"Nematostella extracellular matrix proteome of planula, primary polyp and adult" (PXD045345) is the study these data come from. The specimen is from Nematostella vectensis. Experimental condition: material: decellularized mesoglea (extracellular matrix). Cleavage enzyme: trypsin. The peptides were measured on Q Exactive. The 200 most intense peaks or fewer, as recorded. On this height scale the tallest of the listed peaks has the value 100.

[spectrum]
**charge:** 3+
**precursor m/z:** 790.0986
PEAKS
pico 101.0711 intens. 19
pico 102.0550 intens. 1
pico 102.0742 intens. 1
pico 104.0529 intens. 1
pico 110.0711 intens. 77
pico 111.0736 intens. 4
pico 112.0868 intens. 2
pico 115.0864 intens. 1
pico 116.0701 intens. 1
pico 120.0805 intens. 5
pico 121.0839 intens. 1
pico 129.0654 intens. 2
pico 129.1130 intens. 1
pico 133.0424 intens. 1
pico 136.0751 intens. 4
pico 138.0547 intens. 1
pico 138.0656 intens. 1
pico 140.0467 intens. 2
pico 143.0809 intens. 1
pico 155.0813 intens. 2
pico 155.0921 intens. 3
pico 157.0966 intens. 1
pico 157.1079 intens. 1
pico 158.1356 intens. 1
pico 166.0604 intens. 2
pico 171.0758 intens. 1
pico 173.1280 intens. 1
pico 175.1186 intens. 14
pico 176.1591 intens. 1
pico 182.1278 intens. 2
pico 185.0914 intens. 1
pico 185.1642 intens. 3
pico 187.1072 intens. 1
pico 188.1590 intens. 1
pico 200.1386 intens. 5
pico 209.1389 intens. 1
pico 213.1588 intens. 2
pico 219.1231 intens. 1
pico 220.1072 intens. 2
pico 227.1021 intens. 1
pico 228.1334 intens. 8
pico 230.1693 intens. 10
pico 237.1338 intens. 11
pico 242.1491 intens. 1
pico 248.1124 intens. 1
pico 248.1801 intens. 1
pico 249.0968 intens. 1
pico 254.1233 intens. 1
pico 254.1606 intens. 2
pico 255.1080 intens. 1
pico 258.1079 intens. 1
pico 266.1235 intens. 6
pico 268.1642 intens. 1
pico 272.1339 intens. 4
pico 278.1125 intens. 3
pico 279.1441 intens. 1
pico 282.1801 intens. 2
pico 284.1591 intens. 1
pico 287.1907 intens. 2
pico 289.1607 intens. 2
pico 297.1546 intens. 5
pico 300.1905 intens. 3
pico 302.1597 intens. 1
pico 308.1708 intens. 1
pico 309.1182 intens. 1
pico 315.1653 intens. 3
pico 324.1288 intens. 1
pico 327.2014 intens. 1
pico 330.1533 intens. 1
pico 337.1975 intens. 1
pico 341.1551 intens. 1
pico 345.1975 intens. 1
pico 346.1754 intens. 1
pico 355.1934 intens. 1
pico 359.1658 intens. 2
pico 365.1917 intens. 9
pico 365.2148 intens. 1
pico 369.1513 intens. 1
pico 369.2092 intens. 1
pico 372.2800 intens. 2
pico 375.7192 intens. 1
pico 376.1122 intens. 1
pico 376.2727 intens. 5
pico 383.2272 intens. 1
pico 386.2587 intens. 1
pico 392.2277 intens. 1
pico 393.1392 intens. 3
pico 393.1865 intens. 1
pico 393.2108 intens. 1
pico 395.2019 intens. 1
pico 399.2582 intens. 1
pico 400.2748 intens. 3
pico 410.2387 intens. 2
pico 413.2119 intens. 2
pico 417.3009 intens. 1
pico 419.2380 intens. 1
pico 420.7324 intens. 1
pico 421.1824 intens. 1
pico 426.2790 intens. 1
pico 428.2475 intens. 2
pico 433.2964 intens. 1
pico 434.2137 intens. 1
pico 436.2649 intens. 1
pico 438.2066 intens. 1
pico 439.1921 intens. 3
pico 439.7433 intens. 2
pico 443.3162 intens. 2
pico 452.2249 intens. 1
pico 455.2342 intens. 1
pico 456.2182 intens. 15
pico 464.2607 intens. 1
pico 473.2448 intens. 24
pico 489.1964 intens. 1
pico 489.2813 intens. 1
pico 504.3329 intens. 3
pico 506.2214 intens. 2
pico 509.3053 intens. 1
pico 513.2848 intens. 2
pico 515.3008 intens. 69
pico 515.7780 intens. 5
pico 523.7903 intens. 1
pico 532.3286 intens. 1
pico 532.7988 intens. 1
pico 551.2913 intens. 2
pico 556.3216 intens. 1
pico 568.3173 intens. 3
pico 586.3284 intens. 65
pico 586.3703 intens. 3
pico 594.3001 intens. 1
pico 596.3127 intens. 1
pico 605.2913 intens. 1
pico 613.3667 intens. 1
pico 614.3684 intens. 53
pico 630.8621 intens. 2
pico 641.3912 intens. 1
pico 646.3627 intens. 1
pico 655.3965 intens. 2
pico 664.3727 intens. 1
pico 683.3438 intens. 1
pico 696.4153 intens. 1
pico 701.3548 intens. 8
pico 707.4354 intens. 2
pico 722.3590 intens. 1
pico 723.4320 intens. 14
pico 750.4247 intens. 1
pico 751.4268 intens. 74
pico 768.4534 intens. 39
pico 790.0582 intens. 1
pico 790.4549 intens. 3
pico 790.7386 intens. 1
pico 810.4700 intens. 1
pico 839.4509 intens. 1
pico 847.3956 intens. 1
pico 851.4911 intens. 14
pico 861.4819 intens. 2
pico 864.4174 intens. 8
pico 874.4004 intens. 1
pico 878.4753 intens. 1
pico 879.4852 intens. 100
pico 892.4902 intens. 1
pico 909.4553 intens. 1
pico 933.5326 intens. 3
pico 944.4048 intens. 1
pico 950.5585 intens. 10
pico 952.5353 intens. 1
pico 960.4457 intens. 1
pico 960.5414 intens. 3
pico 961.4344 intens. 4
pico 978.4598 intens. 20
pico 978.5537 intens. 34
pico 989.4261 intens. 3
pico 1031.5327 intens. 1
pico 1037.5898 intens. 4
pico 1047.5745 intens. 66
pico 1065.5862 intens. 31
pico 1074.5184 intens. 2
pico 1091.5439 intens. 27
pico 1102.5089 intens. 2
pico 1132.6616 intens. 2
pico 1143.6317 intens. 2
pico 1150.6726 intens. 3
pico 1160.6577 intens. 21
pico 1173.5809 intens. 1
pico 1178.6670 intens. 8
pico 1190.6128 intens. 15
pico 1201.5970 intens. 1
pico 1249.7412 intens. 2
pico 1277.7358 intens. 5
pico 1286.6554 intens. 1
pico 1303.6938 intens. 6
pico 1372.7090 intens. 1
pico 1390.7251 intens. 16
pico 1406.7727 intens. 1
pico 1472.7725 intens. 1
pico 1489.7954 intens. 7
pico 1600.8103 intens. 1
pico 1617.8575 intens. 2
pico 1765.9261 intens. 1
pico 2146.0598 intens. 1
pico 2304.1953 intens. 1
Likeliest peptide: (+229.16)-GIDVHQVSLVINYDLPSNR
Probability: 0.99
Other possibilities: -
Modified residues: a TMT 6/10/11-plex tag on the N-terminus
Theoretical neutral mass: 2367.2749 Da
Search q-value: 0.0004
Protein match: RNA helicase (NEMVEDRAFT_v1g236625, A7RTJ5)
Protein positions: 341-359
Neutral mass: 2367.274 Da
Order taken from the database: P16-S17
Peaks accounted for:
* 101.0711 = Q immonium
* 102.0742 = Q immonium isotope
* 110.0711 = H immonium
* 111.0736 = H immonium isotope
* 112.0868 = R-NH3 immonium
* 129.1130 = R immonium
* 136.0751 = Y immonium
* 157.0966 = int PS-CO
* 157.1079 = y1-H2O
* 175.1186 = y1
* 185.0914 = int PS
* 185.1642 = int LV-CO
* 187.1072 = int VS
* 200.1386 = int QV-CO
* 209.1389 = int VH-CO
* 213.1588 = int LV
* 228.1334 = int QV
* 230.1693 = intact tag
* 237.1338 = int VH
* 266.1235 = int HQ
* 272.1339 = y2-NH3
* 278.1125 = int NY
* 282.1801 = int VSL-H2O
* 287.1907 = b1
* 289.1607 = y2
* 297.1546 = int QVS-H2O
* 300.1905 = int VSL
* 315.1653 = int QVS
* 327.2014 = int VIN
* 359.1658 = y3-NH3
* 365.1917 = int VHQ
* 372.2800 = a2
* 393.1392 = int NYD
* 399.2582 = int VSLV
* 400.2748 = b2
* 428.2475 = int QVSL
* 452.2249 = int HQVS
* 455.2342 = y4-H2O
* 456.2182 = y4-NH3
* 464.2607 = int VHQV
* 473.2448 = y4
* 506.2214 = int INYD
* 515.3008 = b3
* 568.3173 = y5-H2O
* 586.3284 = y5
* 586.3703 = a4
* 614.3684 = b4
* 630.8621 = b10-NH3²⁺
* 683.3438 = y6-H2O
* 701.3548 = y6
* 723.4320 = a5
* 751.4268 = b5
* 847.3956 = y7-NH3
* 851.4911 = a6
* 861.4819 = b6-H2O
* 864.4174 = y7
* 879.4852 = b6
* 950.5585 = a7
* 960.4457 = y8-H2O
* 960.5414 = b7-H2O
* 961.4344 = y8-NH3
* 978.4598 = y8
* 978.5537 = b7
* 1037.5898 = a8
* 1047.5745 = b8-H2O
* 1065.5862 = b8
* 1074.5184 = y9-NH3
* 1091.5439 = y9
* 1150.6726 = a9
* 1160.6577 = b9-H2O
* 1173.5809 = y10-NH3
* 1178.6670 = b9
* 1190.6128 = y10
* 1249.7412 = a10
* 1277.7358 = b10
* 1303.6938 = y11
* 1372.7090 = y12-H2O
* 1390.7251 = y12
* 1472.7725 = y13-NH3
* 1489.7954 = y13
* 1617.8575 = y14
* 1765.9261 = b14-NH3